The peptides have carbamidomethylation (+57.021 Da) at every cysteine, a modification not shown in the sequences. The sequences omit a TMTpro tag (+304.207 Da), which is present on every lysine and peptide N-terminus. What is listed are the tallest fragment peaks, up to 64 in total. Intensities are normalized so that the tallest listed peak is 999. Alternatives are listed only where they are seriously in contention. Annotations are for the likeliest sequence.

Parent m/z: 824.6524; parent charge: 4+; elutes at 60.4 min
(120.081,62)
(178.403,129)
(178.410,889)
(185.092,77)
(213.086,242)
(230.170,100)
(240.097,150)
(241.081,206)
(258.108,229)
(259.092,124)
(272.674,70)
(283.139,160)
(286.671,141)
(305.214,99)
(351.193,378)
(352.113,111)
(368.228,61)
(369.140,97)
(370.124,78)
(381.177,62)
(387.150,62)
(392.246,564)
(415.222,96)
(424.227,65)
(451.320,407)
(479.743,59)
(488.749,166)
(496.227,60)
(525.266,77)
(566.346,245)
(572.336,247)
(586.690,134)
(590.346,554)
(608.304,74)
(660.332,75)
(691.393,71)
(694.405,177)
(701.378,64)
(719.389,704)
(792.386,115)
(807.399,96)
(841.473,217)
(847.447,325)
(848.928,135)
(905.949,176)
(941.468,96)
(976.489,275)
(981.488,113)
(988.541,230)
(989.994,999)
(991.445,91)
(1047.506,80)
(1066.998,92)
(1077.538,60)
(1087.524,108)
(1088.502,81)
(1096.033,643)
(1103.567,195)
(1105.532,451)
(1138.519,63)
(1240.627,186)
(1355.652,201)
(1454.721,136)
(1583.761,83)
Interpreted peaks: [(451.32, "y_1"), (566.35, "y_2"), (694.41, "y_3"), (841.47, "y_4"), (988.54, "y_5"), (1103.57, "y_6"), (1240.63, "y_7"), (1355.65, "y_8"), (1454.72, "y_9"), (1583.76, "y_10"), (792.39, "y_10^2+"), (848.93, "y_11^2+"), (905.95, "y_12^2+"), (941.47, "y_13^2+"), (989.99, "y_14^2+"), (660.33, "y_14^3+"), (1047.51, "y_15^2+"), (1096.03, "y_16^2+"), (392.25, "b_1"), (590.35, "b_3"), (719.39, "b_4"), (847.45, "b_5"), (976.49, "b_6"), (1105.53, "b_7"), (981.49, "y_14-17^2+"), (572.34, "b_3-18"), (701.38, "b_4-18"), (1087.52, "b_7-18"), (1088.50, "b_7-17"), (691.39, "a_4"), (1077.54, "a_7"), (185.09, "PD-28 internal"), (213.09, "PD internal"), (240.10, "EQ-18 internal"), (241.08, "EE-18 internal"), (258.11, "EQ internal"), (259.09, "EE internal"), (283.14, "PAN internal"), (369.14, "EQE-18 internal"), (381.18, "PDPA internal"), (387.15, "EQE internal"), (525.27, "PANLE internal"), (608.30, "PDPANL internal"), (120.08, "imm(F)"), (305.21, "cleaved tag")]
Likeliest peptide: SPTEQEEPDPANLEVDHDFFQDK - confident, 99%
PTMs: only the fixed ones
Chemical formula: C132[13C]14H217N31[15N]4O51
Monoisotopic mass: 3294.5814 Da
Bond coverage: 21 of 22
Protein's organism: Homo sapiens
Measured neutral mass: 3294.580 Da
Residues the ladder does not order: P2-T3

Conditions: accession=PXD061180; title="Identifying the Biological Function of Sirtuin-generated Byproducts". The sample was prepared from Homo sapiens. Recorded for this sample: strain: HCT116; material: cell lysate; extract: soluble fraction after 48-58 °C heat gradient; multiplexed treatments: water control, O-acetyl-ADP-ribose, ADP-ribose, nicotinamide, NAD, AMP (1 mM each). Cleaved with trypsin. MS2 spectra: HCD, acquired on Orbitrap Fusion Lumos.